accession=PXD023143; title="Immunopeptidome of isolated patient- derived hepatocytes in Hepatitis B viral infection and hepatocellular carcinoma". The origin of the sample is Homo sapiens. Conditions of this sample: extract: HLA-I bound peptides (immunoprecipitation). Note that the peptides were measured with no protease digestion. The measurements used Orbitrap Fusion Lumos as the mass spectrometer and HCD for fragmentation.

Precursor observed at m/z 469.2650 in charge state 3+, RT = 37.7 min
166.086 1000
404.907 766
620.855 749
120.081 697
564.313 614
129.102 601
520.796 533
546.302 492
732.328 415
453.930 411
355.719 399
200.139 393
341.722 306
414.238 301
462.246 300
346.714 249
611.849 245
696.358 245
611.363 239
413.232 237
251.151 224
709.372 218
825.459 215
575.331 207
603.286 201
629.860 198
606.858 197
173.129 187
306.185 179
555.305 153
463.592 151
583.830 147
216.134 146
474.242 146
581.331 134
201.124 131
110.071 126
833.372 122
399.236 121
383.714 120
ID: [Gln->pyro-Glu]-QKSRKVDSKSLF
Assignment confidence: high
Runners-up: none
Modified residues: cyclisation to pyroglutamate on the N-terminus
Monoisotopic mass: 1404.7725 Da
Mass error: +0.5 ppm
Share of listed intensity explained: 53%
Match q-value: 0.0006
Source protein: Carbamoyl-phosphate synthase [ammonia], mitochondrial (CPS1, P31327)
Neutral mass: 1404.773 Da
Order not fixed by the main ion series: Q1-K2, S3-K5, S8-K9
Peak labels: 120.081 imm. F, 166.086 y1+, 173.129 int(SL-CO), 201.124 int(SL), 216.134 int(KS), 306.185 b5++, 346.714 b6-H2O++, 355.719 b6++, 413.232 b7++, 463.592 p-NH3+++, 520.796 b9++, 555.305 b10-H2O++, 564.313 b10++, 581.331 y5+, 583.830 y10++, 611.363 b5+, 611.849 b11-H2O++, 620.855 b11++, 696.358 y6+, 825.459 b7+